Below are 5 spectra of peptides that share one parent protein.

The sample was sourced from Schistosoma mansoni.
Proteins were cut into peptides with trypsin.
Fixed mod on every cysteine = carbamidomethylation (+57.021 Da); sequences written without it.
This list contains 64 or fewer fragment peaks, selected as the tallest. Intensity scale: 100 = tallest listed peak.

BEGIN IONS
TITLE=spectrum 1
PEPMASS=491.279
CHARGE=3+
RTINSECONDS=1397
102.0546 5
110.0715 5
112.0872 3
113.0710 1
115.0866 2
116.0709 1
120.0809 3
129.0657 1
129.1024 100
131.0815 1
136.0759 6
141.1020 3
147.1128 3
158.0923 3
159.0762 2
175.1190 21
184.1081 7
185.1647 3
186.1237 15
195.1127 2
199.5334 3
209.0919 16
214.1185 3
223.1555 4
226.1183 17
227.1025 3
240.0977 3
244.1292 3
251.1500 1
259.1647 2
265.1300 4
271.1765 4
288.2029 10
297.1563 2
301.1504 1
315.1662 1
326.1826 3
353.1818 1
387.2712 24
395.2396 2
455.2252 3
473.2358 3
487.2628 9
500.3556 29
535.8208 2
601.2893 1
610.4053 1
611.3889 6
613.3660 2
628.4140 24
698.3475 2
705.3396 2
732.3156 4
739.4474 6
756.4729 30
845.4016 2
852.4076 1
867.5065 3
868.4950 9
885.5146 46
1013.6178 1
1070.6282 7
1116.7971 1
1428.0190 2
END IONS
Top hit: DKGTGKEQQIVIR [0.90]; or KDGTGKEQQIVIR [0.05]
Ion assignments (top candidate): 102.0546 [imm(E)] | 112.0872 [imm(R-NH3)] | 131.0815 [internal-GT-CO] | 158.0923 [y1-NH3] | 159.0762 [internal-GT] | 175.1190 [y1] | 186.1237 [internal-KG] | 226.1183 [b2-H2O] | 227.1025 [b2-NH3] | 244.1292 [b2] | 271.1765 [y2-NH3] | 288.2029 [y2] | 297.1563 [internal-GKE-H2O] | 301.1504 [b3] | 315.1662 [internal-GKE] | 387.2712 [y3] | 500.3556 [y4] | 535.8208 [y9++] | 611.3889 [y5-NH3] | 628.4140 [y5] | 698.3475 [b7-H2O] | 739.4474 [y6-NH3] | 756.4729 [y6] | 867.5065 [y7-H2O] | 868.4950 [y7-NH3] | 885.5146 [y7] | 1013.6178 [y8] | 1070.6282 [y9]

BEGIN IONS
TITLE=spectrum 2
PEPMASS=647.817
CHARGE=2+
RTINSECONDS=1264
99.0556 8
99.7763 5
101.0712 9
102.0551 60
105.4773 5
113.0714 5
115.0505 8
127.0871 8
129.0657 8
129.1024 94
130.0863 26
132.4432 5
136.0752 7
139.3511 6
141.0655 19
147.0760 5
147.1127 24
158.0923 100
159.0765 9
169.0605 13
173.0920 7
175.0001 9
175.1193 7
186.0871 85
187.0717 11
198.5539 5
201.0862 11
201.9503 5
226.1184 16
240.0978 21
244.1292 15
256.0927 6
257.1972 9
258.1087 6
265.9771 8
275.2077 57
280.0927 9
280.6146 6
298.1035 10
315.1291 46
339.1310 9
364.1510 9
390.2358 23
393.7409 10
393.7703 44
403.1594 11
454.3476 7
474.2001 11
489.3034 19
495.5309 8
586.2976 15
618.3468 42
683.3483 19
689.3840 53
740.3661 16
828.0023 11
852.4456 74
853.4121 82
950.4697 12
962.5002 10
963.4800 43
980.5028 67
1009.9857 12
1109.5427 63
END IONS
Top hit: NAEQYAEVDKK [0.99]
Ion assignments: 101.0712 [imm(Q)] | 102.0551 [imm(E)] | 129.1024 [y1-H2O] | 130.0863 [y1-NH3] | 136.0752 [imm(Y)] | 147.1127 [y1] | 158.0923 [a2] | 169.0605 [b2-NH3] | 173.0920 [internal-AE-CO] | 186.0871 [b2] | 201.0862 [internal-AE] | 240.0978 [internal-EQ-H2O] | 244.1292 [internal-DK] | 257.1972 [y2-H2O] | 258.1087 [internal-EQ] | 275.2077 [y2] | 298.1035 [b3-NH3] | 315.1291 [b3] | 364.1510 [internal-YAE] | 390.2358 [y3] | 489.3034 [y4] | 618.3468 [y5] | 689.3840 [y6] | 852.4456 [y7] | 962.5002 [y8-H2O] | 963.4800 [y8-NH3] | 980.5028 [y8] | 1109.5427 [y9]

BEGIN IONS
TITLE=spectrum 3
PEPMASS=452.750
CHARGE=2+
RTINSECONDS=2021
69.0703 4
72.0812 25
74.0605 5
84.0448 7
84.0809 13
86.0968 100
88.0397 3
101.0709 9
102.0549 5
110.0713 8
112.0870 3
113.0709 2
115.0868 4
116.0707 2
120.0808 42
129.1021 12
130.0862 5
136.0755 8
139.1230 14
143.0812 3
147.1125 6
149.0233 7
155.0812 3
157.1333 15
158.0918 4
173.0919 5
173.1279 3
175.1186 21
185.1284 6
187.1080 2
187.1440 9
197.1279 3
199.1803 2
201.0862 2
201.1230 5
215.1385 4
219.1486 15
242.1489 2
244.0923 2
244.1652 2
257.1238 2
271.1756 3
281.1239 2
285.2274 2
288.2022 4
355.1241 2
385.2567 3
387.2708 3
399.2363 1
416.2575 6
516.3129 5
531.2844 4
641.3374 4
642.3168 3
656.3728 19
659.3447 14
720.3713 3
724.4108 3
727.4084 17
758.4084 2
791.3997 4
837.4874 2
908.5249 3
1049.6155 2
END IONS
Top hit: IAGM(+15.99)EVLR [0.99]
Ion assignments: 72.0812 [imm(V)] | 84.0448 [imm(E-H2O)] | 86.0968 [imm(L/I)] | 102.0549 [imm(E)] | 112.0870 [imm(R-NH3)] | 157.1333 [a2] | 158.0918 [y1-NH3] | 175.1186 [y1] | 185.1284 [b2] | 242.1489 [b3] | 271.1756 [y2-NH3] | 288.2022 [y2] | 387.2708 [y3] | 516.3129 [y4] | 656.3728 [y6-CH4SO] | 720.3713 [y6] | 727.4084 [y7-CH4SO] | 791.3997 [y7]

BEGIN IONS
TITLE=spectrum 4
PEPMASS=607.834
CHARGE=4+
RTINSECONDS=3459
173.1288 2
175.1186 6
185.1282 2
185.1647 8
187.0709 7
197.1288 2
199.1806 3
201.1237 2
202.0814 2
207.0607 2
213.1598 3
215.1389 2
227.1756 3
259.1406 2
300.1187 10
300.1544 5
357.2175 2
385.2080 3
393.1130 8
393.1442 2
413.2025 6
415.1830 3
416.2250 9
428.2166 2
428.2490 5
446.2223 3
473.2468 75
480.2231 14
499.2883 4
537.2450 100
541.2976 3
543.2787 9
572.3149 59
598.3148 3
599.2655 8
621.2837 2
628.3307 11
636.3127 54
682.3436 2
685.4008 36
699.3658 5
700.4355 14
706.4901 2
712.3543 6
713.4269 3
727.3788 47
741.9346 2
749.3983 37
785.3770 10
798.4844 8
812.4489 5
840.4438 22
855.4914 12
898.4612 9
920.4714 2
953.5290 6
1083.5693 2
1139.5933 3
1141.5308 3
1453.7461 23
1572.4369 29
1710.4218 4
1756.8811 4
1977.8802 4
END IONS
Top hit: ALKDAEVKPSDIGEIILVGGM(+15.99)TR [0.99]
Ion assignments: 175.1186 [y1] | 185.1282 [b2] | 185.1647 [internal-LV-CO] | 187.0709 [internal-DA] | 199.1806 [internal-II-CO] | 213.1598 [internal-LV] | 227.1756 [internal-II] | 259.1406 [y2-NH3] | 300.1187 [internal-PSD] | 300.1544 [internal-AEV] | 413.2025 [internal-PSDI] | 415.1830 [internal-DAEV] | 416.2250 [y4-CH4SO] | 428.2166 [internal-KPSD] | 428.2490 [b4] | 473.2468 [y5-CH4SO] | 480.2231 [y4] | 499.2883 [b5] | 537.2450 [y5] | 572.3149 [y11-H2O++] | 599.2655 [internal-PSDIGE] | 628.3307 [b6] | 636.3127 [y6] | 685.4008 [y7-CH4SO] | 727.3788 [b14++] | 749.3983 [y7] | 798.4844 [y8-CH4SO] | 855.4914 [b8] | 1453.7461 [b14]

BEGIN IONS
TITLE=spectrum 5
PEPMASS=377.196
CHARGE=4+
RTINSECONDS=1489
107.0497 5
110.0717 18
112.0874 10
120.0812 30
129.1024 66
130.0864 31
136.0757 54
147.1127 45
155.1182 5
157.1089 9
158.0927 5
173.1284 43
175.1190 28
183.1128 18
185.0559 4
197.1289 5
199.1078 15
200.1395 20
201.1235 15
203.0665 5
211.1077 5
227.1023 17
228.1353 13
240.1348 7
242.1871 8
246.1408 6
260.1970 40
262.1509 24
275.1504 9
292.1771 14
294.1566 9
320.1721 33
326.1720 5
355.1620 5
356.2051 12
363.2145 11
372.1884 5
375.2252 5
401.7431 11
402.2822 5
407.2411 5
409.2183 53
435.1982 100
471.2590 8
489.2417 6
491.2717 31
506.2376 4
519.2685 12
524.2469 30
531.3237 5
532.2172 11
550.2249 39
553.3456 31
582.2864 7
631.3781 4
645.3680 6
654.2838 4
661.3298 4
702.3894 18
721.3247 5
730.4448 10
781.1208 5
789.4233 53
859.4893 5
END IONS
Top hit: RYDDPEVQKDIK [0.99]
Ion assignments: 112.0874 [imm(R-NH3)] | 129.1024 [y1-H2O] | 130.0864 [y1-NH3] | 136.0757 [imm(Y)] | 147.1127 [y1] | 242.1871 [y2-H2O] | 260.1970 [y2] | 292.1771 [a2] | 320.1721 [b2] | 326.1720 [internal-PEV] | 372.1884 [internal-QKD] | 375.2252 [y3] | 435.1982 [b3] | 471.2590 [internal-VQKD] | 532.2172 [b4-H2O] | 550.2249 [b4] | 631.3781 [y5] | 730.4448 [y6] | 859.4893 [y7]

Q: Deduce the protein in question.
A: Putative heat shock protein 70 (Hsp70) (A0A3Q0KK62).

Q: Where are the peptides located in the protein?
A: RYDDPEVQKDIK (104-115), IAGMEVLR (188-195), ALKDAEVKPSDIGEIILVGGMTR (346-368), DKGTGKEQQIVIR (513-525), NAEQYAEVDKK (541-551).

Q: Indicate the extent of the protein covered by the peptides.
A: They cover 10% of the protein, 67 of its 653 residues.